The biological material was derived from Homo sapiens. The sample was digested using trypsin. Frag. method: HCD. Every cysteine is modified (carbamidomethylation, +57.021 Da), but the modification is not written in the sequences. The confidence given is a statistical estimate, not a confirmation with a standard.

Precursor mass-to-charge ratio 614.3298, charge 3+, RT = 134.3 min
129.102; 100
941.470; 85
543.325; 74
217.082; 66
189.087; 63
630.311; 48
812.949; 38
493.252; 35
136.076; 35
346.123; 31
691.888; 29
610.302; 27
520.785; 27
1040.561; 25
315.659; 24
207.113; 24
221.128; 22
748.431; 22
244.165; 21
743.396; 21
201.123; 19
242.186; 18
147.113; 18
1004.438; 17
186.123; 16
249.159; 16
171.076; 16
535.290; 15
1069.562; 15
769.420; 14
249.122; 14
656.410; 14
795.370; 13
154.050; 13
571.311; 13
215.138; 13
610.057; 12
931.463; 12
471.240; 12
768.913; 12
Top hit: SEELSLLKPSGDYFKK
Estimated probability: 0.90
Competing matches: nothing close
Mods: none
Formula: C84H133N19O27
Theoretical neutral mass: 1839.9618 Da
Bond coverage: 7 of 15
Order taken from the database: S1-E2, S5-L7, P9-G11, D12-K15
Fragment ions: 129.102 y1-H2O; 136.076 imm. Y; 147.113 y1; 189.087 a2; 217.082 b2; 346.123 b3; 471.240 y8++; 535.290 y9++; 571.311 b11++; 691.888 y12++; 748.431 y13++; 812.949 y14++; 941.470 y8; 1069.562 y9